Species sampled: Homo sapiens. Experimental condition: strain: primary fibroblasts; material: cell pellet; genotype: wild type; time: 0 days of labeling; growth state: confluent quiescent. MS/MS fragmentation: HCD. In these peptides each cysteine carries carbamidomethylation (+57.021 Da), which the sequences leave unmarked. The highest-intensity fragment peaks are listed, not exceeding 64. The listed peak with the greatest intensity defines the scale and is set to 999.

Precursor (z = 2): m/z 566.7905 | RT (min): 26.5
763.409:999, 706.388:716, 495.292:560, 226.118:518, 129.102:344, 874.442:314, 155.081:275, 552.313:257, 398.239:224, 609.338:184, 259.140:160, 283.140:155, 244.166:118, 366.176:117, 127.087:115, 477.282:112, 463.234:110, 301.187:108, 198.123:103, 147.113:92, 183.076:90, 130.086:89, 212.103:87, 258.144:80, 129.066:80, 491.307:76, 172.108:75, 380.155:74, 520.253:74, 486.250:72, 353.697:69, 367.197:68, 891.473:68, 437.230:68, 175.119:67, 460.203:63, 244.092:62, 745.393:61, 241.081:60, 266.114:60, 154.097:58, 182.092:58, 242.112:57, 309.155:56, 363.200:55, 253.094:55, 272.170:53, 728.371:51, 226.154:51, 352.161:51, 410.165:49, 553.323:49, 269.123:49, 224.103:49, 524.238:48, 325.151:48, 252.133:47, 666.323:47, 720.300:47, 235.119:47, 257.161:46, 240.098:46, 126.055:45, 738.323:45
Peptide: SGPQGPGGPPGPK
Estimated probability: 99%
Mods: none | Chemical formula: C49H77N15O16 | Calculated monoisotopic mass: 1131.5673 Da | Matched intensity: 71% | Precursor neutral mass: 1131.566 Da | Stretches of unproven order: S1-P3
Ion assignments: 127.087 = internal GP-CO, 129.102 = y1-H2O, 130.086 = y1-NH3, 147.113 = y1, 155.081 = internal GP, 198.123 = internal PQ-CO, 212.103 = internal GPG, 224.103 = b3-H2O, 226.118 = internal PQ, 226.154 = y2-H2O, 242.112 = b3, 244.166 = y2, 252.133 = internal GPP, 269.123 = internal GPGG, 283.140 = internal GPQ, 301.187 = y3, 309.155 = internal PGGP, 352.161 = b4-H2O, 353.697 = y8++, 398.239 = y4, 410.165 = b5-NH3, 486.250 = y11-NH3++, 495.292 = y5, 552.313 = y6, 609.338 = y7, 706.388 = y8, 763.409 = y9, 874.442 = y10-NH3, 891.473 = y10